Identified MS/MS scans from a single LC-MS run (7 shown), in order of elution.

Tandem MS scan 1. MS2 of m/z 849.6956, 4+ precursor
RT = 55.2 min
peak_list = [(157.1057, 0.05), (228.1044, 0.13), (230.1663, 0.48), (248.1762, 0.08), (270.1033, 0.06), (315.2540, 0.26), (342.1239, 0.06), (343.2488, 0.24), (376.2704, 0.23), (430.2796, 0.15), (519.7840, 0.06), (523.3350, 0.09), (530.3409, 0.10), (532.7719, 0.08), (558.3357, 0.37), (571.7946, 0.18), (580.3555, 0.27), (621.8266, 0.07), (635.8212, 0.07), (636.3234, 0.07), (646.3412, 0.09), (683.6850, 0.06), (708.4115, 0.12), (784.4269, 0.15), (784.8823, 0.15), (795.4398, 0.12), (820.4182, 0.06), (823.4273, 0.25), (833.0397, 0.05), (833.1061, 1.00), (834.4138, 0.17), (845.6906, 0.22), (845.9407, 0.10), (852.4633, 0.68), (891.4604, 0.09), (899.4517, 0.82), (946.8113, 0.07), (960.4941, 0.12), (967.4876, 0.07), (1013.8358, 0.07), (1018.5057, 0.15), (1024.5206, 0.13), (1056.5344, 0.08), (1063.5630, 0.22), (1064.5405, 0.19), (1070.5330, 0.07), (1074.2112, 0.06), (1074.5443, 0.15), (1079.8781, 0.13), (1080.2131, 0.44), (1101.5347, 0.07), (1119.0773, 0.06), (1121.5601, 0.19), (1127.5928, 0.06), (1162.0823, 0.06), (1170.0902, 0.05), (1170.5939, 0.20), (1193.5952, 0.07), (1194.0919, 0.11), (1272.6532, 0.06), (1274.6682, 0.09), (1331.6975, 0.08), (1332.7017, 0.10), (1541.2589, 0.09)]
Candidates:
- [TMT6plex]-ISQPEDSRQPSNVIRQPLGPDGSQGFK[TMT6plex]	0.99
Share of listed intensity explained: 72%; Backbone bonds with an ion: 20 of 26; Species: Mus musculus
Ions assigned: 833.1061 [y21+++] | 899.4517 [b6] | 852.4633 [y6] | 230.1663 [intact tag] | 558.3357 [b3] | 580.3555 [y3] | 315.2540 [a1] | 343.2488 [b1] | 376.2704 [y1] | 1063.5630 [y18++] | 1121.5601 [y9] | 1064.5405 [y8] | 571.7946 [b8++] | 834.4138 [b13++] | 1018.5057 [y26+++] | 784.4269 [b5] | 430.2796 [b2] | 784.8823 [b12++] | 1024.5206 [b16-NH3++] | 960.4941 [b15-NH3++] | 708.4115 [y4] | 795.4398 [y5] | 1332.7017 [y11 isotope] | 530.3409 [a3] | 523.3350 [y2] | 646.3412 [b15+++] | 1331.6975 [y11] | 532.7719 [y8++] | 946.8113 [y24+++] | 636.3234 [b9++ isotope] | 967.4876 [y7] | 635.8212 [b9++] | 342.1239 [internal-PED] | 1119.0773 [y19-NH3++] | 270.1033 [internal-GPD] | 1272.6532 [b21++] | 1127.5928 [y19++]

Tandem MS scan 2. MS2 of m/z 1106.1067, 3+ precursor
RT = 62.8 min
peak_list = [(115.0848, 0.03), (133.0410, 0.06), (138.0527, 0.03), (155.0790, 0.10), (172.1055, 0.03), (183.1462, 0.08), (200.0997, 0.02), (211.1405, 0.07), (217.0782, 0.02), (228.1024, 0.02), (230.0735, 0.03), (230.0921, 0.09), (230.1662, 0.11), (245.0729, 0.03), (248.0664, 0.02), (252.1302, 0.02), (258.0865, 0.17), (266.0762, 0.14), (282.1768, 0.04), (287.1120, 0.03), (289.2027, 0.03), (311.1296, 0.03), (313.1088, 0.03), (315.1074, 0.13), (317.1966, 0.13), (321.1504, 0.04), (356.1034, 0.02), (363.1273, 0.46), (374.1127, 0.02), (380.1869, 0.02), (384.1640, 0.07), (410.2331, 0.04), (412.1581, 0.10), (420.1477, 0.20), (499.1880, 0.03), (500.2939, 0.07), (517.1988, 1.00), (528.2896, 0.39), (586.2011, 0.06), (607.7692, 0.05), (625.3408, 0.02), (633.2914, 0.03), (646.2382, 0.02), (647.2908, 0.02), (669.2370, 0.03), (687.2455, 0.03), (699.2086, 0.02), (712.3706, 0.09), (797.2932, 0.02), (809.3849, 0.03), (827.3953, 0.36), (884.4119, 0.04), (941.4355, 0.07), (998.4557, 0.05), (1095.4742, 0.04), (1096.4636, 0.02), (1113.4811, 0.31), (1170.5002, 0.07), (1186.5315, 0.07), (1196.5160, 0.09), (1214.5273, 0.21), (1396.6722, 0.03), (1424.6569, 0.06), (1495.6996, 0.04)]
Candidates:
- [TMT6plex]-SPNPSDGGGDTPLAQSDEEDGDDGGAEPGPC[Carbamidomethyl]S	0.90
Share of listed intensity explained: 89%; Backbone bonds with an ion: 17 of 31; Species: Mus musculus
Ions assigned: 517.1988 [y5] | 363.1273 [y3] | 528.2896 [b3] | 827.3953 [b6] | 1113.4811 [b10] | 1214.5273 [b11] | 420.1477 [y4] | 258.0865 [internal-PC[Carbamidomethyl]] | 266.0762 [y2] | 315.1074 [internal-GPC[Carbamidomethyl]] | 317.1966 [b1] | 230.1662 [intact tag] | 412.1581 [internal-PGPC[Carbamidomethyl]] | 155.0790 [internal-PG] | 1196.5160 [b11-H2O] | 712.3706 [b5] | 230.0921 [internal-PC[Carbamidomethyl]-CO] | 183.1462 [internal-PL-CO] | 211.1405 [internal-PL] | 941.4355 [b8] | 500.2939 [a3] | 1186.5315 [a11] | 1424.6569 [b13] | 133.0410 [imm(C(cam))] | 998.4557 [b9] | 884.4119 [b7] | 282.1768 [internal-PLA] | 410.2331 [internal-PLAQ] | 1095.4742 [b10-H2O] | 1495.6996 [b14] | 1396.6722 [a13] | 172.1055 [internal-AQ-CO] | 230.0735 [internal-DGG] | 245.0729 [internal-DE] | 289.2027 [a1] | 809.3849 [b6-H2O] | 499.1880 [y5-H2O] | 248.0664 [y2-H2O] | 1096.4636 [b10-NH3] | 252.1302 [internal-PGP] | 625.3408 [b4] | 356.1034 [internal-DEE-H2O] | 374.1127 [internal-DEE] | 200.0997 [internal-AQ] | 217.0782 [internal-DT] | 646.2382 [y6]

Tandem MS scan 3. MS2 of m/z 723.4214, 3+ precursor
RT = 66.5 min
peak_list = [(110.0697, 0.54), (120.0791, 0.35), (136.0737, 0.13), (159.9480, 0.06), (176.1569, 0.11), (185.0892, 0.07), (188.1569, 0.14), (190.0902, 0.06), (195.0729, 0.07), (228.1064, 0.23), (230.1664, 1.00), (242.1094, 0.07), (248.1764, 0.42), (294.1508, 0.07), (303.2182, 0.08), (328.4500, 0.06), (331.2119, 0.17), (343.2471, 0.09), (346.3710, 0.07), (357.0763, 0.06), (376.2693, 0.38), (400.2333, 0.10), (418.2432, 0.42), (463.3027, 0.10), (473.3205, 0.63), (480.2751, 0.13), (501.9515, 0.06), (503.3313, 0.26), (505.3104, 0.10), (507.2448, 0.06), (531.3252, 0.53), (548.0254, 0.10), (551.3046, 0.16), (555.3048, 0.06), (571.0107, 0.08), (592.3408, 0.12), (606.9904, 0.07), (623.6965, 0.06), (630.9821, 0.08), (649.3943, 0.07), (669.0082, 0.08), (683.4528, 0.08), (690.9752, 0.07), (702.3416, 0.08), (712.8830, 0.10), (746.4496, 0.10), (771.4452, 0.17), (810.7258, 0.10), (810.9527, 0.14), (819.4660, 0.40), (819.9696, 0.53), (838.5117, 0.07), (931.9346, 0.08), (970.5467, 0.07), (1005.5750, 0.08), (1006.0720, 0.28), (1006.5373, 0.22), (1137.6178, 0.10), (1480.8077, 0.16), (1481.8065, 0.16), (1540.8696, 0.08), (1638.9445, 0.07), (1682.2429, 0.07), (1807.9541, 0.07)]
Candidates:
- [TMT6plex]-TSLPPISPGRYSPIPK[TMT6plex]	0.90
Share of listed intensity explained: 47%; Backbone bonds with an ion: 8 of 15; Species: Mus musculus
Ions assigned: 230.1664 [intact tag] | 473.3205 [y2] | 531.3252 [b3] | 819.9696 [y13++ isotope] | 418.2432 [b2] | 819.4660 [y13++] | 376.2693 [y1] | 503.3313 [a3] | 331.2119 [b1] | 810.9527 [y13-NH3++] | 136.0737 [imm(Y)] | 400.2333 [b2-H2O] | 683.4528 [y4] | 1540.8696 [y12] | 303.2182 [a1] | 838.5117 [b6] | 242.1094 [internal-SPG]

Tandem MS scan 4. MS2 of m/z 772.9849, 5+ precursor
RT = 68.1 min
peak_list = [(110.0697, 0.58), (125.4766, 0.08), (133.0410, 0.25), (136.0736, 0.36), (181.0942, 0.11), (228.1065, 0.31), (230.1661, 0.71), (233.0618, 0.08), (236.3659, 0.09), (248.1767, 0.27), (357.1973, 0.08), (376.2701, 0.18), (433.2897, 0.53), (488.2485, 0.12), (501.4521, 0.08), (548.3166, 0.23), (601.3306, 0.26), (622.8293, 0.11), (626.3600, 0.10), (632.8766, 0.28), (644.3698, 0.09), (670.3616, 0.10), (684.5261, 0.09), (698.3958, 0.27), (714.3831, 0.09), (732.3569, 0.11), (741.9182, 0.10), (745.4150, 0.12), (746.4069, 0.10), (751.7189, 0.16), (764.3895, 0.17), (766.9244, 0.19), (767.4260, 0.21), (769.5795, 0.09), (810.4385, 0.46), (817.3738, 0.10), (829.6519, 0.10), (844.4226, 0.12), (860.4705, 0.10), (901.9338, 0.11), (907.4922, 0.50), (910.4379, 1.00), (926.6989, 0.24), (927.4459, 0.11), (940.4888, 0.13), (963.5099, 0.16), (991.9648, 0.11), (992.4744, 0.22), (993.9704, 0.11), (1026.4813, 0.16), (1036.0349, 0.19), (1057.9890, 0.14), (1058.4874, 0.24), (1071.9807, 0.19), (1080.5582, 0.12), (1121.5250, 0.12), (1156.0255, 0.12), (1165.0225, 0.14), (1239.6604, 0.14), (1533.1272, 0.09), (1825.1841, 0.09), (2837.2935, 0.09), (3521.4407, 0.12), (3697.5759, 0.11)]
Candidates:
- [TMT6plex]-EELYQNLTREQADYC[Carbamidomethyl]VSHMK[TMT6plex]PYVDGK[TMT6plex]	0.99
Share of listed intensity explained: 61%; Backbone bonds with an ion: 14 of 25; Species: Mus musculus
Ions assigned: 910.4379 [b13++] | 230.1661 [intact tag] | 110.0697 [imm(H)] | 433.2897 [y2] | 907.4922 [y6] | 810.4385 [y10++] | 136.0736 [imm(Y)] | 632.8766 [y7++] | 698.3958 [y8++] | 601.3306 [b3] | 133.0410 [imm(C(cam))] | 548.3166 [y3] | 992.4744 [b14++ isotope] | 767.4260 [y9++ isotope] | 1071.9807 [b15++] | 766.9244 [y9++] | 376.2701 [y1] | 764.3895 [b4] | 1165.0225 [b17++] | 1156.0255 [b17-H2O++] | 844.4226 [b12-NH3++] | 488.2485 [b2] | 1121.5250 [b16++] | 901.9338 [b13-NH3++] | 991.9648 [b14++] | 769.5795 [parent-NH3^5]

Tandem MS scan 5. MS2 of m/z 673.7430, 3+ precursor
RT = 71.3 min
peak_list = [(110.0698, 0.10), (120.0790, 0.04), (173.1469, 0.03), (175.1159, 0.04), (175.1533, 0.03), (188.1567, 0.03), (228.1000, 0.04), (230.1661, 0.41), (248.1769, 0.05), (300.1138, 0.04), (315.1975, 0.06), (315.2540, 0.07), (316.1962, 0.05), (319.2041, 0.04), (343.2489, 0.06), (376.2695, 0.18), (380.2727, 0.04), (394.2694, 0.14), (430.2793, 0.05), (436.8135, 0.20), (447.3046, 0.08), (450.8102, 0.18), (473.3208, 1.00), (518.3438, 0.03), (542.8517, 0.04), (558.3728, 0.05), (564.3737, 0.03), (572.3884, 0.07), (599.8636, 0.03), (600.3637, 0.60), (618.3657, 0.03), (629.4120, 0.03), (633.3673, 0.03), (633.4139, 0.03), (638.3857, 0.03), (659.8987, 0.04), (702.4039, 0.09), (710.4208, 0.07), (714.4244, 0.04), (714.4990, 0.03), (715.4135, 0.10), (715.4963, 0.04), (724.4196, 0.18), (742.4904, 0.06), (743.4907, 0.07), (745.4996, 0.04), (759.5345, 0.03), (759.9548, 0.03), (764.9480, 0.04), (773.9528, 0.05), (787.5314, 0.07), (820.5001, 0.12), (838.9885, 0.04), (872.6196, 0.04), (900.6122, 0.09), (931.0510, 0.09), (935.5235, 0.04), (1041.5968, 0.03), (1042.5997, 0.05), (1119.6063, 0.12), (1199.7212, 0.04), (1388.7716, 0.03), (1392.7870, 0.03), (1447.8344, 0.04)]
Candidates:
- [TMT6plex]-ISK[TMT6plex]LPSDFTVPK[TMT6plex]	0.99
Share of listed intensity explained: 69%; Backbone bonds with an ion: 9 of 11; Species: Mus musculus
Ions assigned: 473.3208 [y2] | 600.3637 [b7++] | 230.1661 [intact tag] | 724.4196 [b9++] | 450.8102 [b4++] | 376.2695 [y1] | 394.2694 [b3++] | 820.5001 [y5] | 1119.6063 [y8] | 715.4135 [b9-H2O++] | 900.6122 [b4] | 787.5314 [b3] | 572.3884 [y3] | 315.2540 [a1] | 343.2489 [b1] | 558.3728 [internal-SK[TMT6plex]L] | 773.9528 [b10++] | 430.2793 [b2] | 1199.7212 [b7] | 542.8517 [b6++] | 1447.8344 [b9] | 764.9480 [b10-H2O++] | 935.5235 [y6] | 300.1138 [internal-PSD] | 120.0790 [imm(F)] | 838.9885 [y11++] | 872.6196 [a4] | 759.5345 [a3]

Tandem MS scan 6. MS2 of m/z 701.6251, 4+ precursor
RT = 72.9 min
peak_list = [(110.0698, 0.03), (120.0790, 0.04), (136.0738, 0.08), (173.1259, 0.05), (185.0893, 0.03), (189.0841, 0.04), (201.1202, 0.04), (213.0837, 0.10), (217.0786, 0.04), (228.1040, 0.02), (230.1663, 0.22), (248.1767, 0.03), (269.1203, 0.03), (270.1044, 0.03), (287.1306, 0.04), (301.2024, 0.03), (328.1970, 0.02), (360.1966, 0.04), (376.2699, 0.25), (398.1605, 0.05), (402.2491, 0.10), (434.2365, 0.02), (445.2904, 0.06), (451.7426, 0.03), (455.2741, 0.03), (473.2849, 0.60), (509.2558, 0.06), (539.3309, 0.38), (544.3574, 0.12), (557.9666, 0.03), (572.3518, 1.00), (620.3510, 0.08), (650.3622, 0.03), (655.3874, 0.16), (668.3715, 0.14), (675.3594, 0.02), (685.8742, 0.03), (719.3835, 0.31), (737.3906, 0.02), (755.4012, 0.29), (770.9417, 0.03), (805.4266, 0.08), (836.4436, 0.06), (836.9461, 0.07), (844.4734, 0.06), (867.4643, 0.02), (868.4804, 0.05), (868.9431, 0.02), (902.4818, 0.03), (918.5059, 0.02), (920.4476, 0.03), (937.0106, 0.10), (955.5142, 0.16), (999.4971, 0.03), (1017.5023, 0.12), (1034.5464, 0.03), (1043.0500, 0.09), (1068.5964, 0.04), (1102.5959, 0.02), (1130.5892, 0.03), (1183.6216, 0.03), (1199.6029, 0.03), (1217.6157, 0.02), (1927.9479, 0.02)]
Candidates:
- [TMT6plex]-ATAVM[Oxidation]PDGQFK[TMT6plex]DISLSEYK[TMT6plex]	0.99
Share of listed intensity explained: 84%; Backbone bonds with an ion: 16 of 18; Species: Mus musculus
Ions assigned: 572.3518 [b4] | 473.2849 [b3] | 539.3309 [y2] | 719.3835 [b5] | 755.4012 [y4] | 376.2699 [y1] | 230.1663 [intact tag] | 655.3874 [b5-CH4SO] | 955.5142 [y6] | 668.3715 [y3] | 544.3574 [a4] | 402.2491 [b2] | 213.0837 [internal-PD] | 937.0106 [y12++] | 1043.0500 [y14++] | 620.3510 [internal-FK[TMT6plex]D] | 136.0738 [imm(Y)] | 445.2904 [a3] | 844.4734 [y10++] | 173.1259 [internal-IS-CO] | 398.1605 [internal-PDGQ] | 868.4804 [y5] | 120.0790 [imm(F)] | 217.0786 [internal-SE] | 1068.5964 [y7] | 189.0841 [internal-SE-CO] | 201.1202 [internal-IS] | 270.1044 [internal-PDG] | 301.2024 [b1] | 770.9417 [y9++] | 1199.6029 [b10-CH4SO] | 185.0893 [internal-PD-CO] | 1183.6216 [y8] | 455.2741 [b3-H2O] | 650.3622 [y3-H2O] | 1034.5464 [y14-NH3++] | 902.4818 [internal-PDGQFK[TMT6plex]] | 867.4643 [b7-CH4SO] | 737.3906 [y4-H2O]

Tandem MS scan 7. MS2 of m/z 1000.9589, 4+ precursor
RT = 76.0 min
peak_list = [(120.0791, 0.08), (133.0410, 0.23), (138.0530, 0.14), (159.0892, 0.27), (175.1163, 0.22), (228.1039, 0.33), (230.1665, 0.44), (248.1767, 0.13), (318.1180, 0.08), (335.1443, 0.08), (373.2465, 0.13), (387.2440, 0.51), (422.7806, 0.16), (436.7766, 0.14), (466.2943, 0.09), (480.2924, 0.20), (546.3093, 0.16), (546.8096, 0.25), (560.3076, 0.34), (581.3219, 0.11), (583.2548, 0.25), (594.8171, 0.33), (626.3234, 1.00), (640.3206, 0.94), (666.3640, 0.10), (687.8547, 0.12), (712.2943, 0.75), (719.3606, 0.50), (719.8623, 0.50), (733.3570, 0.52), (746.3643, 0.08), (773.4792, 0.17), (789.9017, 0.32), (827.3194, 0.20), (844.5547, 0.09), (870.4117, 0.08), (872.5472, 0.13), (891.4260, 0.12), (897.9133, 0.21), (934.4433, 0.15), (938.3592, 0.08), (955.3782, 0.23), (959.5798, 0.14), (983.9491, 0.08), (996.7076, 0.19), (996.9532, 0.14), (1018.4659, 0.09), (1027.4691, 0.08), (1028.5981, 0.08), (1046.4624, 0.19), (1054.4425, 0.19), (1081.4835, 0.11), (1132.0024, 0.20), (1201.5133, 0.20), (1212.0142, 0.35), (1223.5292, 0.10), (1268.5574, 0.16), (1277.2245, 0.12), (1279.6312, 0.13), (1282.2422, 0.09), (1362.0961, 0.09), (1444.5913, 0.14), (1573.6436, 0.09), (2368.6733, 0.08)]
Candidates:
- [TMT6plex]-K[TMT6plex]GEVSC[Carbamidomethyl]C[Carbamidomethyl]WIC[Carbamidomethyl]TAC[Carbamidomethyl]K[TMT6plex]ENEFVQDEFTC[Carbamidomethyl]R	0.99
Share of listed intensity explained: 59%; Backbone bonds with an ion: 19 of 25; Species: Mus musculus
Ions assigned: 640.3206 [b7++] | 712.2943 [y5] | 733.3570 [b8++] | 387.2440 [b3++] | 230.1665 [intact tag] | 1212.0142 [y17++] | 560.3076 [b6++] | 789.9017 [b9++] | 159.0892 [imm(W)] | 583.2548 [y4] | 955.3782 [y7] | 133.0410 [imm(C(cam))] | 175.1163 [y1] | 1201.5133 [y9] | 827.3194 [y6] | 1132.0024 [y16++] | 480.2924 [b5++] | 1054.4425 [y8] | 996.7076 [parent-NH3++++] | 773.4792 [b3] | 1268.5574 [y18++] | 1444.5913 [y11] | 996.9532 [parent-NH3++++ isotope] | 959.5798 [b5] | 436.7766 [b4++] | 1279.6312 [b7] | 872.5472 [b4] | 1081.4835 [y15++] | 844.5547 [a4] | 1573.6436 [y12] | 335.1443 [y2] | 120.0791 [imm(F)] | 318.1180 [y2-NH3] | 938.3592 [y7-NH3]

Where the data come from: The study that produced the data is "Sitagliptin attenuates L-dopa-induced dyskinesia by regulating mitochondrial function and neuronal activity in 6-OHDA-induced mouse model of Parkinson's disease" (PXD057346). The sample material stems from Mus musculus. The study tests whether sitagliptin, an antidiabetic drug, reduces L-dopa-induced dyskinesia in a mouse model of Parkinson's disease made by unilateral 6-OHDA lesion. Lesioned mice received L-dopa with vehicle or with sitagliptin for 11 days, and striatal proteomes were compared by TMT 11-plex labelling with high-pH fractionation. Experimental condition: run type: fraction series; material: striatum; mixed conditions: vehicle + L-dopa and sitagliptin + L-dopa; fraction: fraction 03. Cleavage enzyme: trypsin. The instrument in this experiment was Orbitrap Exploris 240; ions were fragmented by HCD.